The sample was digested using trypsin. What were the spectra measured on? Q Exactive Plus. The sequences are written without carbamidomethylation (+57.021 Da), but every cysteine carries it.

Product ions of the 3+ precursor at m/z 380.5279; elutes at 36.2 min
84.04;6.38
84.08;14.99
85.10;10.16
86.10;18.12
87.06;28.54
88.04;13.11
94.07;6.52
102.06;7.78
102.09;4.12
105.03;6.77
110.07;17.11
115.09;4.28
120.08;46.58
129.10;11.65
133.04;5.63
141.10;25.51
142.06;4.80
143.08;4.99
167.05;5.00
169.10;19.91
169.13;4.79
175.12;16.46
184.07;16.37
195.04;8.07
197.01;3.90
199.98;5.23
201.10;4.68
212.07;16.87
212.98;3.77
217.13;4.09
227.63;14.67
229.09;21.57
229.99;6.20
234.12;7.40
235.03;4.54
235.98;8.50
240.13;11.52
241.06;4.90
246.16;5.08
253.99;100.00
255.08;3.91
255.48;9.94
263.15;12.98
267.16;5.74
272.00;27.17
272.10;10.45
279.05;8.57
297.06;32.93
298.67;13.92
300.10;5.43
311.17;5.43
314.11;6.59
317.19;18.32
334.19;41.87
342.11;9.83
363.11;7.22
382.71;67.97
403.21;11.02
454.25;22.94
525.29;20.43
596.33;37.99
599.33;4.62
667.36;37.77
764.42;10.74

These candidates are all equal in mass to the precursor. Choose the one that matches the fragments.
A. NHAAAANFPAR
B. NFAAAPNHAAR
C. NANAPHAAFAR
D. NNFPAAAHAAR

D, i.e. NNFPAAAHAAR. b and y ions with a match: 2 for A, 5 for B, 2 for C and 14 for D.

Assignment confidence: 99%
Peak annotations:
175.12  y_1 +R
246.16  y_2 +A
317.19  y_3 +A
454.25  y_4 +H
227.63  y_4++
525.29  y_5 +A
263.15  y_5++
596.33  y_6 +A
298.67  y_6++
667.36  y_7 +A
334.19  y_7++
764.42  y_8 +P
382.71  y_8++
255.48  y_8+++
229.09  b_2 +NN
212.07  b_2-NH3
87.06  a_1
201.10  a_2
115.09  internal AA-CO
141.10  internal PA-CO
143.08  internal AA
169.10  internal PA
240.13  internal PAA
311.17  internal PAAA
110.07  imm(H)
120.08  imm(F)